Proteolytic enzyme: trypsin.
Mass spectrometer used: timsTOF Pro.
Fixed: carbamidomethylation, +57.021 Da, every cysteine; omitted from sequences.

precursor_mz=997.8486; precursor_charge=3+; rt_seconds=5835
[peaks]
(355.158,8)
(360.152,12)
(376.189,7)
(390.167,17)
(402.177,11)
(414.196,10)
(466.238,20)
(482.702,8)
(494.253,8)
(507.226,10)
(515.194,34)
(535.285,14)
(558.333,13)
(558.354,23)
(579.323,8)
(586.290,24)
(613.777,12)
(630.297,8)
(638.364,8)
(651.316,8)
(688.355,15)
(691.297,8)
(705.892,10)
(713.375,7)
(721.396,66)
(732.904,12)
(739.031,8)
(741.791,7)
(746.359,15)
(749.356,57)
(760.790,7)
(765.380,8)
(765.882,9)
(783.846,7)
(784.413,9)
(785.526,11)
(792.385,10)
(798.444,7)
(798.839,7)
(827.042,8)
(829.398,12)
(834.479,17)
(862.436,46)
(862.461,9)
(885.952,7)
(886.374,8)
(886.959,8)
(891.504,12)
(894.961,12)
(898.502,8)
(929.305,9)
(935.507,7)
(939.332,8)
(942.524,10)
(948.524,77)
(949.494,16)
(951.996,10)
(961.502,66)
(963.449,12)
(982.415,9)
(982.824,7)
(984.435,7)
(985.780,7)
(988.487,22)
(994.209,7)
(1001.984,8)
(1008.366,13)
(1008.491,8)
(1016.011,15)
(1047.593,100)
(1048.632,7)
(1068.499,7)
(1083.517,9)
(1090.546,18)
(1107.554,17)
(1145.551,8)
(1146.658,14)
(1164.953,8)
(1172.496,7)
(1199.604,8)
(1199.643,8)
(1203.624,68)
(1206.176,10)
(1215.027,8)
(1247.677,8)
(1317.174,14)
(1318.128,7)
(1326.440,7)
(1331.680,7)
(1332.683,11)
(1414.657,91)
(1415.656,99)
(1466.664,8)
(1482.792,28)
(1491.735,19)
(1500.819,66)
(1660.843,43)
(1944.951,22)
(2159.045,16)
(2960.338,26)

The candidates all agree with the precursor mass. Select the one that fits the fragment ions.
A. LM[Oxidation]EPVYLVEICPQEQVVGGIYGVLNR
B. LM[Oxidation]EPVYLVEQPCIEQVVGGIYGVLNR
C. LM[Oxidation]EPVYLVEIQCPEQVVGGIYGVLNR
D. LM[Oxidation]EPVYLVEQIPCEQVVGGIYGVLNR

Best fit: C
The b and y ion matches total 17 for A, 16 for B, 21 for C and 18 for D.

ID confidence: 0.99
Annotation: 558.333: y5; 721.396: y6; 834.479: y7; 891.504: y8; 948.524: y9; 1047.593: y10; 1146.658: y11; 1500.819: y14; 1660.843: y15; 894.961: y16^2+; 1016.011: y18^2+; 390.167: b3; 586.290: b5; 749.356: b6; 862.436: b7; 961.502: b8; 1090.546: b9; 1203.624: b10; 1331.680: b11; 1491.735: b12; 1944.951: b16; 1482.792: y14-H2O; 885.952: y16-H2O^2+; 355.158: internal-PEQ; 402.177: internal-IQC; 515.194: internal-QCPE; 1332.683: b11 isotope